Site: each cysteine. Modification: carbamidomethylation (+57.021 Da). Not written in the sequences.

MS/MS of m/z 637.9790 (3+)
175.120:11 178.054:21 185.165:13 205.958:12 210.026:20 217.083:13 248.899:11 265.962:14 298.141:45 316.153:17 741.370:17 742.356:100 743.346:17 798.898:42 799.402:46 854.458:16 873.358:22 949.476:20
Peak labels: y1 (175.120), y6 (741.370), y7 (854.458), y12(2+) (742.356), y13(2+) (798.898), b2 (217.083), b3 (316.153), b3-18 (298.141), y13(2+)+i (799.402)
Proposed peptide: DTVISEEFHLHDKEGR (prob. 90%)
Modifications: none | Formula: C82H126N24O29 | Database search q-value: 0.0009

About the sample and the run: The study's record names Leishmania tarentolae and Trypanosoma cruzi strain CL Brener. The digest was prepared with trypsin. Instrument of acquisition: Q Exactive.